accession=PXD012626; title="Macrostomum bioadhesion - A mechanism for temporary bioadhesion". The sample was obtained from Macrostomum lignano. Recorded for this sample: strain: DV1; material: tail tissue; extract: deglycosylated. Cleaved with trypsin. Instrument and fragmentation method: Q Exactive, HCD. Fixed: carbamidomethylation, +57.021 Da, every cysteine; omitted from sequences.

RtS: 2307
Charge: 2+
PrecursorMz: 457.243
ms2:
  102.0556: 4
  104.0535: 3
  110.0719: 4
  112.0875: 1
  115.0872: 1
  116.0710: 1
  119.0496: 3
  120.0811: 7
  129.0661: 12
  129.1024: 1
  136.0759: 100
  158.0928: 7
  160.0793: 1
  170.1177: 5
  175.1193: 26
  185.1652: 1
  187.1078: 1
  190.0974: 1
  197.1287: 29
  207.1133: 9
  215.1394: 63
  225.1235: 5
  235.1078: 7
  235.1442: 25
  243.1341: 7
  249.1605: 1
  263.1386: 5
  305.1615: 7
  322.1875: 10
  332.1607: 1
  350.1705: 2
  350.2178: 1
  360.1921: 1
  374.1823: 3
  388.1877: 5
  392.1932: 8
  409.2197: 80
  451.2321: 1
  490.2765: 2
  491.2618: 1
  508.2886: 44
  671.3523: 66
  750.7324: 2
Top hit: EIYVSFR, very strong, 99%
Explained intensity: 87%
Bond coverage: 5 of 6
Protein match: ADP/ATP translocase (BOX15_Mlig015634g1, A0A267FYQ0)
Protein positions: 299-305
Order not shown by the fragments: E1-I2
Peak identities:
102.0556: a1+
112.0875: R-NH3 immonium
120.0811: F immonium
136.0759: Y immonium
158.0928: y1-NH3+
175.1193: y1+
187.1078: int(VS)
207.1133: int(SF-CO)
215.1394: a2+
225.1235: b2-H2O+
235.1078: int(SF)
235.1442: int(YV-CO)
243.1341: b2+
263.1386: int(YV)
305.1615: y2-NH3+
322.1875: y2+
332.1607: int(YVS-H2O)
350.1705: int(YVS)
388.1877: b3-H2O+
392.1932: y3-NH3+
409.2197: y3+
490.2765: y4-H2O+
491.2618: y4-NH3+
508.2886: y4+
671.3523: y5+